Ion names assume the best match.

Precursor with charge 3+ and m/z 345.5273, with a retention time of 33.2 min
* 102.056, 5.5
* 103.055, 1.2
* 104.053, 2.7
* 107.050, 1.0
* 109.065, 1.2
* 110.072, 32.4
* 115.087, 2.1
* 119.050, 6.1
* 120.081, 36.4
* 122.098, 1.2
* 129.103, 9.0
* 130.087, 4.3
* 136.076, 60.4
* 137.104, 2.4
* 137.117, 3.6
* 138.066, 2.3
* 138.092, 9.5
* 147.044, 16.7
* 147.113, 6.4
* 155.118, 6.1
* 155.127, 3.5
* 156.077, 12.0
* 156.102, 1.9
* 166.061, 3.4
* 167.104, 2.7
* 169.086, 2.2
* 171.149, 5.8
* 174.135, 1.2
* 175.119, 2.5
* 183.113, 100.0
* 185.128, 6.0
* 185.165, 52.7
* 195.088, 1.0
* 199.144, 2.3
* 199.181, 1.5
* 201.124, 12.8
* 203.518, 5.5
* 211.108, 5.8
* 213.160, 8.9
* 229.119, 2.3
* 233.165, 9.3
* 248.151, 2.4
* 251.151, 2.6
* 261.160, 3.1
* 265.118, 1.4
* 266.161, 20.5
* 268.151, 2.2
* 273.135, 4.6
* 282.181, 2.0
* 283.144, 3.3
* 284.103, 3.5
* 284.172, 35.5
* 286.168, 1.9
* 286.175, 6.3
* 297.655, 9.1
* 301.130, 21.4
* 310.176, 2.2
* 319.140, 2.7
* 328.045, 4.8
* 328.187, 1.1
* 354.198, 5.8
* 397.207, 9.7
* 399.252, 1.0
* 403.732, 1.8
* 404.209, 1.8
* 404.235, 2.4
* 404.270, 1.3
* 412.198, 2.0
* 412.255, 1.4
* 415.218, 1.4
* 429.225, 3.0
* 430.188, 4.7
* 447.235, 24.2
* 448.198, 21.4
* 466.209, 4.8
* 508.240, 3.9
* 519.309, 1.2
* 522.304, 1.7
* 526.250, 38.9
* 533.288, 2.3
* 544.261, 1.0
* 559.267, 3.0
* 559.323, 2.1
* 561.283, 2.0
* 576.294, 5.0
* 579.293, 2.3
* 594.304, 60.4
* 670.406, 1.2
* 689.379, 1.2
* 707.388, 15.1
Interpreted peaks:
a1+	102.056
H immonium	110.072
F immonium	120.081
y1-H2O+	129.103
y1-NH3+	130.087
Y immonium	136.076
y1+	147.113
a2+	201.124
b2-H2O+	211.108
b2+	229.119
y2-H2O+	266.161
y2+	284.172
y4++	297.655
b3-H2O+	310.176
b3+	328.187
y5++	354.198
y6++	403.732
y3-H2O+	429.225
y3+	447.235
int(FYH)	448.198
int(IFYH)	561.283
y4-H2O+	576.294
y4+	594.304
y5+	707.388
Proposed peptides: {"EVVIFYHK": "very strong, 99%"}
PTMs: none; Chemical formula: C51H75N11O12; Error: +0.4 ppm; Intensity explained: 47%; Cleavages seen: 6 of 7; Residues whose order the peaks leave open: E1-V2

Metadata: Source species: Homo sapiens. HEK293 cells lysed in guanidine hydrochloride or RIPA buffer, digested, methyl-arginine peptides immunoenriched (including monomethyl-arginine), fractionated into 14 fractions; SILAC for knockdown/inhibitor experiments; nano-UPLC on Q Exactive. Conditions of this sample: strain: HEK293; material: cells; method: SILAC labelling; fraction: 14. Enzyme used for proteolysis: trypsin. Fragmentation type: HCD.